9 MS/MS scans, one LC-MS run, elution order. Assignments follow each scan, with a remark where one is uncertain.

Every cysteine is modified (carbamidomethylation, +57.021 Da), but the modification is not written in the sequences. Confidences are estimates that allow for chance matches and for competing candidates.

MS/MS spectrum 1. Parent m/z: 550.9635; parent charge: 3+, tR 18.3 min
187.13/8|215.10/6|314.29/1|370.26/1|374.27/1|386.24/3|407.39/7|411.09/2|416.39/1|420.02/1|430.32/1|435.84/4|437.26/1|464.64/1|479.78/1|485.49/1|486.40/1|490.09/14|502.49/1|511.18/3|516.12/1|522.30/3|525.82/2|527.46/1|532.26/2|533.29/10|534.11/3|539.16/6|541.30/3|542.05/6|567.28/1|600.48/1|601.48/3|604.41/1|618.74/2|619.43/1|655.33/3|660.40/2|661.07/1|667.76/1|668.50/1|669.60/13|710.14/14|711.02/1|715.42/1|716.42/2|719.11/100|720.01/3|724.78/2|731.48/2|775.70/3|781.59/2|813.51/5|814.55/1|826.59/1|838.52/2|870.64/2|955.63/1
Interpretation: no reliable match

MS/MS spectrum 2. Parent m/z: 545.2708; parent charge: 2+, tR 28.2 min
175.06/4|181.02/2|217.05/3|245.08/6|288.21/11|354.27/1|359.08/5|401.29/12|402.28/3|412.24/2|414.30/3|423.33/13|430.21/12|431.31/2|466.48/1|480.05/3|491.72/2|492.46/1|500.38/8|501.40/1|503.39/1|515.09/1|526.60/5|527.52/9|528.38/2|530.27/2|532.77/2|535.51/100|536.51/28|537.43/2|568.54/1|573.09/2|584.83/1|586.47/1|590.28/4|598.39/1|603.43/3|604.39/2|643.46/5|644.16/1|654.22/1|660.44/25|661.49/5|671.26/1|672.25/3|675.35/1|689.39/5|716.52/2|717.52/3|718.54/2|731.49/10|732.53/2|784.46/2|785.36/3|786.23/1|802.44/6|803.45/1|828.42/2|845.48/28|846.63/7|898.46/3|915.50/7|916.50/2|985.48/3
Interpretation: DENACVIIR
Confidence: 99%
What each peak is: y1 175.06; a2 217.05; b2 245.08; y2 288.21; b3 359.08; y3 401.29; y7^2 423.33; b4 430.21; b4 M+1 431.31; y4 500.38; y4 M+1 501.40; b5-NH3 573.09; b5 590.28; y5-NH3 643.46; y5 660.44; y5 M+1 661.49; b6-NH3 672.25; b6 689.39; y6 731.49; y6 M+1 732.53; b7-H2O 784.46; b7-NH3 785.36; b7-NH3 M+1 786.23; b7 802.44; b7 M+1 803.45; y7 845.48; y7 M+1 846.63; b8-NH3 898.46; b8 915.50; b8 M+1 916.50

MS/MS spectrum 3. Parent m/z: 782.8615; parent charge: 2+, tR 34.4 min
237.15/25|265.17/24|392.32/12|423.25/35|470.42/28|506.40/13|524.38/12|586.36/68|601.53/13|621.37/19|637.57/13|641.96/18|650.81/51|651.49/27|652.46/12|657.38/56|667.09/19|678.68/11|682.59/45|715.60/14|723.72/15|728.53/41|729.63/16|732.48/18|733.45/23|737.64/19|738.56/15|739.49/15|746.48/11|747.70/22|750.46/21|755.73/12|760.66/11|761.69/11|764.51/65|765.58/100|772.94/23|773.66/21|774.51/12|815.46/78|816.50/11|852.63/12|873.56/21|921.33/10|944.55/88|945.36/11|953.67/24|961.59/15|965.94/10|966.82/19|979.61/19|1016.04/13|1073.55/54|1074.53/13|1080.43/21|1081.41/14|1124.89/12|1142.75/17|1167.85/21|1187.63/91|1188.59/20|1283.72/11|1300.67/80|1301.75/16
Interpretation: TYLNEESAAYFEK
Confidence: 99%
What each peak is: a2 237.15; b2 265.17; y3 423.25; y4 586.36; b5 621.37; y11^2 650.81; y5 657.38; y6 728.53; y6 M+1 729.63; y12^2 or b6-H2O 732.48; b6-NH3 733.45; b6 750.46; y7 815.46; y7 M+1 816.50; y8 944.55; y8 M+1 945.36; b9-H2O 961.59; b9 979.61; y9 1073.55; y9 M+1 1074.53; y10 1187.63; y10 M+1 1188.59; y11 1300.67; y11 M+1 1301.75

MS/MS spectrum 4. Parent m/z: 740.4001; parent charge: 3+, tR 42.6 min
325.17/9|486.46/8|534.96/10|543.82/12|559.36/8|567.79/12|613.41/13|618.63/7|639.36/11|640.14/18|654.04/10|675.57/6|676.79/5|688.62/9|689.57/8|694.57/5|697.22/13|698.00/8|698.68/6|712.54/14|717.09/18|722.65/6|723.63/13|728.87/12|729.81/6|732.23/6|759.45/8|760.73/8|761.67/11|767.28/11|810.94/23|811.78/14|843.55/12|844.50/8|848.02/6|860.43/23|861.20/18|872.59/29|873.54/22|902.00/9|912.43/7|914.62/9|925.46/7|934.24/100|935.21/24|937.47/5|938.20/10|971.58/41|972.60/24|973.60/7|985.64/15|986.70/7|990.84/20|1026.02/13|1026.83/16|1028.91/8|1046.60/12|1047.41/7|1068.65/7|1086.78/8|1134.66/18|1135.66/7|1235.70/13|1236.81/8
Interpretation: APAIFVVQ[+0.9840]N[+0.9840]NRYAISTPVEK
Confidence: 50%
Could also be: APAIFVVQN[+0.9840]N[+0.9840]RYAISTPVEK [25%]; APAIFVVQ[+0.9840]NN[+0.9840]RYAISTPVEK [10%]
What each peak is under the best match: y11^2 639.36; b12^2 688.62; y12^2 697.22; y13^2 761.67; y14^2 810.94; y15^2 860.43; y16^2 934.24; y17^2 990.84; y18^2 1026.02

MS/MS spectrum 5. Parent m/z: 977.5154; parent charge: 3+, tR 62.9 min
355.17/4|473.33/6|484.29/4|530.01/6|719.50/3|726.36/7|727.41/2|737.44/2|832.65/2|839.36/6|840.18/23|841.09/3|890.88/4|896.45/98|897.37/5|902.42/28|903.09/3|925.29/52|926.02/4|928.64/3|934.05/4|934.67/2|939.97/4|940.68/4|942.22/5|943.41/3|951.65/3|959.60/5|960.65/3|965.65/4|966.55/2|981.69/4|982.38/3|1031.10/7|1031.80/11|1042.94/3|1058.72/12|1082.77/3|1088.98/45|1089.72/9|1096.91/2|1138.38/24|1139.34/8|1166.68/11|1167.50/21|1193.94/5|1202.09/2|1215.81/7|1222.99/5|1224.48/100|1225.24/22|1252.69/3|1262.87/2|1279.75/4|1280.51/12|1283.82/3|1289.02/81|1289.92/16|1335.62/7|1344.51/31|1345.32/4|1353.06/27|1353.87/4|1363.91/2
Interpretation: LLQEN[+0.9840]GVN[+0.9840]VIGISEVTGFPEIMDGRLK
Confidence: 90%
What each peak is: b3 355.17; y4 473.33; b4 484.29; y6 719.50; b7-H2O 737.44; y7 832.65; y15^2 840.18; y16^2 896.45; y25^3 902.42; y17^2 925.29; y18^2 981.69; y19^2 1031.10; y9 1058.72; b10 1082.77; y20^2 1088.98; y21^2 1138.38; y22^2 1166.68; y23^2 1224.48; b12 1252.69; y24^2 1289.02; y25^2 1353.06; y12 1363.91

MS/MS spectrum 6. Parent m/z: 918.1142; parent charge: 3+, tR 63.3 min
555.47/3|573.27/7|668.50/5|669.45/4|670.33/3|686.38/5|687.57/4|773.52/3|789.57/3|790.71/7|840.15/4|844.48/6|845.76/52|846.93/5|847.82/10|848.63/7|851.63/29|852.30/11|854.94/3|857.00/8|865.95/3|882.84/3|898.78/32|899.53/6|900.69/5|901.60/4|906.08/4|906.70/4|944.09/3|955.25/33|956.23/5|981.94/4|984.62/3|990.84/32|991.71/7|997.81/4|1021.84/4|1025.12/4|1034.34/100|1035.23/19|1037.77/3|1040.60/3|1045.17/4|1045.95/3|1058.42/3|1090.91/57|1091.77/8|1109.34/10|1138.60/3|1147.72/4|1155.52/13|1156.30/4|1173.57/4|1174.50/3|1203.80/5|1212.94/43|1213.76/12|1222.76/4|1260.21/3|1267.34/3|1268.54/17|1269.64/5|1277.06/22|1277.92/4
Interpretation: SIQDEISALTDEIDGISNRTEFNGK
Confidence: 99%
What each peak is: b5 573.27; b6 686.38; b7 773.52; b8 844.48; y15^2 847.82; y7 or y23^3 851.63; y16^2 898.78; y17^2 955.25; y18^2 990.84; y19^2 1034.34; b10-H2O 1040.60; y20^2 1090.91; b11-H2O or y21^2 1155.52; b11 1173.57; b11 M+1 1174.50; y22^2 1212.94; y11 1222.76; y23^2 1277.06

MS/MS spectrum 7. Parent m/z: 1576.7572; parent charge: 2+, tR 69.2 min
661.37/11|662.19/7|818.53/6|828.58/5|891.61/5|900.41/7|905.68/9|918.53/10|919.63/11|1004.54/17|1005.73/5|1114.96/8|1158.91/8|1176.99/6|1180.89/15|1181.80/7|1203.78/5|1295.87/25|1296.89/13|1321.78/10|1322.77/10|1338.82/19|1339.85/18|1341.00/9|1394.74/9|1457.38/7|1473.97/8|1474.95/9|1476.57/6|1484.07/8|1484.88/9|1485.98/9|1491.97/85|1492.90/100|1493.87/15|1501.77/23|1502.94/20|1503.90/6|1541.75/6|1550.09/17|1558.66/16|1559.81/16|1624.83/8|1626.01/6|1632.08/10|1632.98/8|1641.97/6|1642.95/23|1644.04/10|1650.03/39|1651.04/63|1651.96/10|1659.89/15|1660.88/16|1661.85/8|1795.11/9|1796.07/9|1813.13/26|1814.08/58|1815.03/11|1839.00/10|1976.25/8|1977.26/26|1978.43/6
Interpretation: LLEWAEYVGNYYGTPVDYVEQTLQDGK with an M+2 precursor
Confidence: 85%
Could also be: something else [15%]
What each peak is: y6 661.37; b7 905.68; y8 918.53; b8 1004.54; b8 M+1 1005.73; b10-NH3 1158.91; y10 1180.89; y10 M+1 1181.80; y11 1295.87; y11 M+1 1296.89; b11-NH3 1321.78; b11-NH3 M+1 1322.77; b11 1338.82; b11 M+1 1339.85; y12 1394.74; y13-NH3 1474.95; b12-NH3 1484.88; b12-NH3 M+1 1485.98; y13 1491.97; b12 1501.77; b12 M+1 1502.94; b13-NH3 1541.75; b13 1558.66; b13 M+1 1559.81; b14-H2O 1641.97; b14-NH3 1642.95; b14-NH3 M+1 1644.04; y15 1650.03; b14 1659.89; b14 M+1 1660.88; y16-H2O 1795.11; y16-H2O M+1 1796.07; y16 1813.13; b16-NH3 1839.00; y17 1976.25

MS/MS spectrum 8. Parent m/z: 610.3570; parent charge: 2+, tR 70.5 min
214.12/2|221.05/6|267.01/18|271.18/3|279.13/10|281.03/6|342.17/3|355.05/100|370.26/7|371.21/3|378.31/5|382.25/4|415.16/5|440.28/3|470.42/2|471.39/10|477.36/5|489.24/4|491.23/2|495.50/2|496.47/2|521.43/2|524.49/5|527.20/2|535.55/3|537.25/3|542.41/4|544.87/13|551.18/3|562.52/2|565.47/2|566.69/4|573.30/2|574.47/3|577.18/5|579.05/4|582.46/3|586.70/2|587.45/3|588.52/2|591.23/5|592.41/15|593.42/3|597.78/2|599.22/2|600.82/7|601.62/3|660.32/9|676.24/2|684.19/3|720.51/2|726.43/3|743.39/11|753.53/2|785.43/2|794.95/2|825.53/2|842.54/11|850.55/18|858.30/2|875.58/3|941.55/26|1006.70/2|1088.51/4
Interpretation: NVGVPYIVVFL
Confidence: 99%
What each peak is: b2 214.12; b3 271.18; y2 279.13; a4 342.17; b4 370.26; y3 378.31; y4 477.36; b7-NH3 726.43; b7 743.39; y6 753.53; b8-NH3 825.53; b8 842.54; y7 850.55; b9 941.55; y9 1006.70

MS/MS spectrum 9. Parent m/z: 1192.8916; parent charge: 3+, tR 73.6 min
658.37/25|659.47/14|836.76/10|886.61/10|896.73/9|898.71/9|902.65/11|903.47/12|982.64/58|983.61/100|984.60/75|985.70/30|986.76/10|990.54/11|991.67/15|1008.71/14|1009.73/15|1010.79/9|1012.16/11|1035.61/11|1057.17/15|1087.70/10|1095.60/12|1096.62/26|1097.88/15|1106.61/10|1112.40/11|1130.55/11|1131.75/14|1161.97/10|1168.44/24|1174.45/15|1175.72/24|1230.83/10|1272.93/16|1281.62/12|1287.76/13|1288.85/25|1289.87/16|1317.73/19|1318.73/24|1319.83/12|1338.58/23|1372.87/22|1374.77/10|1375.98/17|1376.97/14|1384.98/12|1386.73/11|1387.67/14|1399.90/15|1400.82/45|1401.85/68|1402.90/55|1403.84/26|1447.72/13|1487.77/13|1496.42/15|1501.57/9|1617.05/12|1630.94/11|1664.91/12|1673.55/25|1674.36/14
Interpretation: MSDLLQDVN[+0.9840]QQLDQTANTLESTDQ[+0.9840]DIANQIRG
Confidence: 10%
Could also be: MSDLLQDVNQQ[+0.9840]LDQTANTLESTDQ[+0.9840]DIANQIRG [10%]; MSDLLQDVNQ[+0.9840]QLDQTANTLESTDQ[+0.9840]DIANQIRG [5%]; something else [75%]
What each peak is under the best match: y6 658.37; y6 M+1 659.47; y8 886.61; y10 1130.55; b23^2 1281.62; y12 1318.73; y12 M+1 1319.83; y24^2 1338.58; b12 1386.73; y25^2 1387.67; y13 1447.72; b13 1501.57; b29^2 1617.05; b30^2 1673.55

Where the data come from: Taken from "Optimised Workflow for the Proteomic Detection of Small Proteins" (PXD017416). Sample organism: Bacillus subtilis subsp. subtilis str. 168. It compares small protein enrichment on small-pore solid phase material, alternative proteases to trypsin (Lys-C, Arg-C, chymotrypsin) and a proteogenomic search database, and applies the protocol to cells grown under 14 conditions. The sample: strain: 168 trp+; material: cells (intracellular proteins); extract: Lys-C digest; method: LTQ Orbitrap Elite, CID. The protease here was trypsin. The fragments were produced by CID. Low-resolution MS/MS; allow 0.5 m/z on fragment masses.